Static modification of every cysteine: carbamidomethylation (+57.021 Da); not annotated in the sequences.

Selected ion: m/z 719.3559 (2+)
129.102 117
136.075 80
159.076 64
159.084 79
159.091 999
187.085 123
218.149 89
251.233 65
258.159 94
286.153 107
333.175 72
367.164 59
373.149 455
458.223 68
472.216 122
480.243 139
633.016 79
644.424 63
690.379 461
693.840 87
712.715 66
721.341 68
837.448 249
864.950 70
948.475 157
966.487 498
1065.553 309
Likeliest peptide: DAWVEFPIFDAK (99%)
Chemical formula: C70H96N14O19; Calculated mass: 1436.6976 Da; Backbone bonds with an ion: 7 of 11; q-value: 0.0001; Protein match: O-antigen/lipopolysaccharide ABC transporter ATP-binding protein RfbE (rfbE, I7GGD1); Taxon: Mycolicibacterium smegmatis; Order taken from the database: D1-W3, P7-I8, A11-K12
Explained peaks: 129.102 -> y1-H2O, 159.076 -> a2, 159.091 -> imm. W, 218.149 -> y2, 258.159 -> int(WV-CO), 286.153 -> int(WV), 333.175 -> y3, 373.149 -> b3, 472.216 -> b4, 480.243 -> y4, 690.379 -> y6, 837.448 -> y7, 948.475 -> y8-H2O, 966.487 -> y8, 1065.553 -> y9

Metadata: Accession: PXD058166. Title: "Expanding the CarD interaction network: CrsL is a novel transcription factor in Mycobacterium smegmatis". Source species: Mycolicibacterium smegmatis. Sample details: material: cells; genotype: ApeB-FLAG; treatment: anhydrotetracycline induction; dose: 10 ng/mL anhydrotetracycline; time: stationary phase (24 h); medium: Middlebrook 7H9 with 0.2% glycerol and 0.05% Tween 80; extract: anti-FLAG immunoprecipitation eluate. Digestion was done with trypsin. Acquired on Orbitrap Fusion Lumos with HCD.